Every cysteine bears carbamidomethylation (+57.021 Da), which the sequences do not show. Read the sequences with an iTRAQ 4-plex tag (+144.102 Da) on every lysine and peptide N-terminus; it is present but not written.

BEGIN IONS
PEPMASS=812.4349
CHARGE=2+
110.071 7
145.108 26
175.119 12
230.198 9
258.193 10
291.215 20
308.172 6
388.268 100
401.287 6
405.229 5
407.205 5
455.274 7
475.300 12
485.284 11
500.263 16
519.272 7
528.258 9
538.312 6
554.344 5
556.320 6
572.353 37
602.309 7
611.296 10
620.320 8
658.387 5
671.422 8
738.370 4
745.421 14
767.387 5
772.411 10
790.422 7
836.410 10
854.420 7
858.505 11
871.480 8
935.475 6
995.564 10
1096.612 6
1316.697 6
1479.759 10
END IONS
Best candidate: YGYTHLSAGELLR (confidence 99%)
Molecular formula: C71[13C]3H114N19[15N]O21
Mass error: +0.9 ppm
Intensity explained: 30%
Bond coverage: 8 of 12
Protein match: UMP-CMP kinase (Cmpk1, Q9DBP5)
Taxon: Mus musculus
Fragment matches:
ion	m/z
immonium H	110.071
intact tag	145.108
y1	175.119
b1	308.172
y3	401.287
a3	500.263
b3	528.258
b4-H2O	611.296
y6	658.387
y7	745.421
y8	858.505
y9	995.564
y10	1096.612
y12	1316.697

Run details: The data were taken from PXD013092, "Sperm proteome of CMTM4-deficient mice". This one is from Mus musculus. Experimental condition: material: sperm; itraq mix: Cmtm4 knockout and wild type. Protein cleavage by trypsin. MS instrument: Q Exactive.